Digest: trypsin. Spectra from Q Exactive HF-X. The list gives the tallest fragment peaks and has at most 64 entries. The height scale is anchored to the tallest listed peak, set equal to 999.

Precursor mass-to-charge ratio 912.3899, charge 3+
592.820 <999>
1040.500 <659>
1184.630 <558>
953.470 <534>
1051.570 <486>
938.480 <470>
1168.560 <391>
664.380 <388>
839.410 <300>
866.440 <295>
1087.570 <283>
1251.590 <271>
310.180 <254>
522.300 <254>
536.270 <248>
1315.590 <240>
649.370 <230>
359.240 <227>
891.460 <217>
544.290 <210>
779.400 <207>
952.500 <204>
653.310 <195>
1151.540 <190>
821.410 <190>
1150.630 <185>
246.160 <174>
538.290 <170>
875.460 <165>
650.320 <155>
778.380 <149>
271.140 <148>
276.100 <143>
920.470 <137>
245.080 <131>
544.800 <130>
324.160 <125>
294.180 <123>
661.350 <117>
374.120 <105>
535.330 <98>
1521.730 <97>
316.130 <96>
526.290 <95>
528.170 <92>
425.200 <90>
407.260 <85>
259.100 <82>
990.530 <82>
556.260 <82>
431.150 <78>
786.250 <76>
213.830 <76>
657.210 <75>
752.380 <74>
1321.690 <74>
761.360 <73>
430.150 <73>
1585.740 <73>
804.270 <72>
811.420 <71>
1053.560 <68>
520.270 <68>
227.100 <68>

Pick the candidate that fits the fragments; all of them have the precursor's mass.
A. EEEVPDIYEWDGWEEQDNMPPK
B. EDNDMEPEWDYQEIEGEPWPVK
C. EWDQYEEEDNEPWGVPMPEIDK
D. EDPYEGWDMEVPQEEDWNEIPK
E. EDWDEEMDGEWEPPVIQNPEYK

E, that is, EDWDEEMDGEWEPPVIQNPEYK. Matched ions (b and y): 0 for A, 1 for B, 2 for C, 1 for D and 13 for E.

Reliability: 0.99
Fragment assignments: 245.080 [b(2)] | 294.180 [int(PPV)] | 310.180 [y(2)] | 374.120 [int(DEE)] | 431.150 [b(3)] | 528.170 [b(4)-H2O] | 536.270 [y(4)] | 544.290 [y(9)++] | 592.820 [y(10)++] | 649.370 [int(PPVIQN)] | 650.320 [y(5)] | 657.210 [b(5)-H2O] | 761.360 [y(6)-NH3] | 778.380 [y(6)] | 786.250 [b(6)-H2O] | 804.270 [b(6)] | 891.460 [y(7)] | 990.530 [y(8)] | 1087.570 [y(9)] | 1184.630 [y(10)]